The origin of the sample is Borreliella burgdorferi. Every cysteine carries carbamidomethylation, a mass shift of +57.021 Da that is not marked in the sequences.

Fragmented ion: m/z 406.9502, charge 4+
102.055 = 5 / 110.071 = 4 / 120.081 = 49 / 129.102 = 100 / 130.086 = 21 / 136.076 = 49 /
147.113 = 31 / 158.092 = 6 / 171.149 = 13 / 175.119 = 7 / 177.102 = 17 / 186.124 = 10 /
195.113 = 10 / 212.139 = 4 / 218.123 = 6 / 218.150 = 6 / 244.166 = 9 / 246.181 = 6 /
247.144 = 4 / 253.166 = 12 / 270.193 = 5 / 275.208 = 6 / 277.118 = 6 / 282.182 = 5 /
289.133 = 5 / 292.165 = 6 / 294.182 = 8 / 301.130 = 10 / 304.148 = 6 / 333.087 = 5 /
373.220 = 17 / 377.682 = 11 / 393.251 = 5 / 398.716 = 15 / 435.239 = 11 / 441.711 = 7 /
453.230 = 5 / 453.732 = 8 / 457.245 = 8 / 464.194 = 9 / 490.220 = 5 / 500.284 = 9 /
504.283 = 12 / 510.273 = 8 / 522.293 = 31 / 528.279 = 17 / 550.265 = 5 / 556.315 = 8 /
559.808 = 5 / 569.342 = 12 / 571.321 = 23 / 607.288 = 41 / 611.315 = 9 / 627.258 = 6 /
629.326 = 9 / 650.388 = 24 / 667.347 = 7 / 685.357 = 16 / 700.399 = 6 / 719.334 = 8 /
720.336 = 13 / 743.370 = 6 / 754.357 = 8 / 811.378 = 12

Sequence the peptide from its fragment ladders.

For the precursor at m/z 406.9502 in charge state 4+, the neutral mass is 1623.772 Da.

y series, read from the C-terminus, starting from water plus a proton (19.018):
y1 147.113: +128.095 = K
y2 275.208: +128.095 = K
y3 435.239: +160.031 = C(+57.02)
y4 550.265: +115.026 = D
y5 607.288: +57.023 = G
y6 754.357: +147.069 = F
y7 811.378: +57.021 = G
How far from the last y ion to MH+? 813.40 = a gap (residues unknown)

With a proton (1.007) as the starting point, the b ladder from the N-terminus reads:
b2 270.193: +269.186 = a mass that would fit L/I + R
b4 528.279: +258.086 = maybe E + E
b5 629.326: +101.047 = T
b6 743.370: +114.044 = N

Joining the ladders at b 743.370 and y 811.378: 71.04 = A

These steps get as far as [gap 269.186][gap 258.086]TNAGFGDCKK, leaving the gaps open.

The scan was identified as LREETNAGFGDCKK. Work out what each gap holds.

269.186 Da is LR, whose residues add up to 269.185.
258.086 Da is EE, whose residues add up to 258.085.
Calculated mass 1623.768 Da; observed 1623.772 Da.

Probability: 99%
Matched peaks: y1 = 147.113, y2 = 275.208, y3 = 435.239, y3^2 = 218.123, y4 = 550.265, y5 = 607.288, y5^2 = 304.148, y6 = 754.357, y6^2 = 377.682, y7 = 811.378, y8^2 = 441.711, b2 = 270.193, b4 = 528.279, b5 = 629.326, b6 = 743.370, y1-H2O = 129.102, y1-NH3 = 130.086, y9-NH3^2 = 490.220, b2-NH3 = 253.166, b5-H2O = 611.315, a4 = 500.284, internal GDC = 333.087, E immonium = 102.055, F immonium = 120.081